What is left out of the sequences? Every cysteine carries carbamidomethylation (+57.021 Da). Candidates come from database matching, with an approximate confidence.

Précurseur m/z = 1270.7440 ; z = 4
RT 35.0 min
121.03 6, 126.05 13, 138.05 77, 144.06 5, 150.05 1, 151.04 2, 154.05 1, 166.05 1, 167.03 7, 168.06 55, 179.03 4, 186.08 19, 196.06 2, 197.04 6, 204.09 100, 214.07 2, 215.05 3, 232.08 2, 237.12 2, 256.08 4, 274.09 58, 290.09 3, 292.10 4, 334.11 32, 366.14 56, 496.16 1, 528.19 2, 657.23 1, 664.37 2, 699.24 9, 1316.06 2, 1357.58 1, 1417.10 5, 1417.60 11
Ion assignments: no assignments
Sequences that fit: no confident match

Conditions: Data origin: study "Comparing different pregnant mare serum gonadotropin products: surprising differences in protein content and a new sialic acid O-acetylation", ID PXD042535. The sample comes from Equus caballus. The study compares the protein composition and the site-specific N-glycosylation of four commercial pregnant mare serum gonadotropin (equine chorionic gonadotropin) products by proteomics. Each product is one run, analysed for protein identification and glycopeptides. Sample details: material: pregnant mare serum gonadotropin product; product: company A. The proteins underwent trypsin digestion. Instrument for these spectra: Q Exactive.